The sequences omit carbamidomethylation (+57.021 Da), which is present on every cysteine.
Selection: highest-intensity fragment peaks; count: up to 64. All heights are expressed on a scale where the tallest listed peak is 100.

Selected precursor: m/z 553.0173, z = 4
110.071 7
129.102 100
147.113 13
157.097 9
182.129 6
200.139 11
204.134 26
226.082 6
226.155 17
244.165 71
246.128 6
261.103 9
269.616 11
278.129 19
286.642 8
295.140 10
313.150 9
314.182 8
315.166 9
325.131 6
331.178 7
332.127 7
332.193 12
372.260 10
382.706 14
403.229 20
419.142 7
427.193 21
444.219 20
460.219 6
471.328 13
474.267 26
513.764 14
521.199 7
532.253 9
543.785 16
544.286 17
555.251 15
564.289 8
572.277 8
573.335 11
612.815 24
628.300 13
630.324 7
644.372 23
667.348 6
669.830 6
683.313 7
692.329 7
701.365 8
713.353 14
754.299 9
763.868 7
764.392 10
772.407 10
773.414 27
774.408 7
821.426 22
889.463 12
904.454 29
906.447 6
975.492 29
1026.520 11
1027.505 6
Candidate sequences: {"PSQNQQTSNPTHSSEDVKPK": "99%"}
Molecular formula: C90H145N29O36
Precursor error: -0.3 ppm
Backbone bonds with an ion: 14 of 19
Protein match: LIM and calponin homology domains-containing protein 1 (LIMCH1, Q9UPQ0)
Location: 940-959
Organism: Homo sapiens
Measured neutral mass: 2208.040 Da
Residues whose order the peaks leave open: P1-Q3, S13-D16
Fragment ions: 110.071 is imm H; 129.102 is y1-H2O; 147.113 is y1; 157.097 is a2; 226.155 is y2-H2O; 244.165 is y2; 295.140 is b3-H2O; 313.150 is b3; 372.260 is y3; 419.142 is int(SSED); 427.193 is b4; 471.328 is y4; 513.764 is y9++; 555.251 is b5; 564.289 is y10++; 612.815 is y11++; 669.830 is y12++; 683.313 is b6; 713.353 is y13++; 763.868 is y14++; 889.463 is y8; 1026.520 is y9

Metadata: Taxon: Homo sapiens. The peptide ions were fragmented by HCD.